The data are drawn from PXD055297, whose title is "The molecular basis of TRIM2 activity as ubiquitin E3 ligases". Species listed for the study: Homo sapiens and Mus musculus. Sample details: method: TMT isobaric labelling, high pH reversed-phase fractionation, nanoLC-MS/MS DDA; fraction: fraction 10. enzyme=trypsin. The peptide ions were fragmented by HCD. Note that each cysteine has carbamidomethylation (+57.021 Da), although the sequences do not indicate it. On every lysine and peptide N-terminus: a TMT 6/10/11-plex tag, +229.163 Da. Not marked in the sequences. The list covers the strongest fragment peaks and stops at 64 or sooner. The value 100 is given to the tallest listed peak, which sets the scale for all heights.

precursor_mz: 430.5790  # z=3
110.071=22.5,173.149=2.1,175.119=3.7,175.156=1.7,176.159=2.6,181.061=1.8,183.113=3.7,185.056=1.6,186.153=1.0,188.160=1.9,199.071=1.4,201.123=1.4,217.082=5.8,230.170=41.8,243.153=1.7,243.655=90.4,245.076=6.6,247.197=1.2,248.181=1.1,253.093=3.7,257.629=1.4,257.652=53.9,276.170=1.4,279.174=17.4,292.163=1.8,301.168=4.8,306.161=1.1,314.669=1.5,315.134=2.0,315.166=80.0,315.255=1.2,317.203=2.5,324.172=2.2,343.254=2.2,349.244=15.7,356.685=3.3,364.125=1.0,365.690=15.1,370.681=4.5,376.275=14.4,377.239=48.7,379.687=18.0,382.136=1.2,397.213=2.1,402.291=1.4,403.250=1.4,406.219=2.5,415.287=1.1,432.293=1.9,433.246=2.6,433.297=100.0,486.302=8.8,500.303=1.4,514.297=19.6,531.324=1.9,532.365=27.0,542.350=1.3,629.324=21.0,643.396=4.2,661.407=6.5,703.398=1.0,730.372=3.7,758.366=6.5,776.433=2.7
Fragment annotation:
376.28 → y1+ +K
433.30 → y2+ +G
532.37 → y3+ +V
661.41 → y4+ +E
776.43 → y5+ +D
377.24 → b1+ +F
514.30 → b2+ +H
257.65 → b2++
629.32 → b3+ +D
315.17 → b3++
758.37 → b4+ +E
379.69 → b4++
415.29 → y2-H2O+
643.40 → y4-H2O+
306.16 → b3-H2O++
370.68 → b4-H2O++
349.24 → a1+
486.30 → a2+
730.37 → a4+
217.08 → internal-DE-CO
245.08 → internal-DE
253.09 → internal-HD
364.13 → internal-HDE-H2O
382.14 → internal-HDE
110.07 → imm H
230.17 → cleaved tag
Putative peptide: FHDEVGK - firm, 99%
Formula: C53[13C]8H94N12[15N]2O16
Theoretical neutral mass: 1288.7181 Da
Precursor mass error: -2.3 ppm
Matched intensity: 73%
Precursor neutral mass: 1288.715 Da
Residues whose order the peaks leave open: none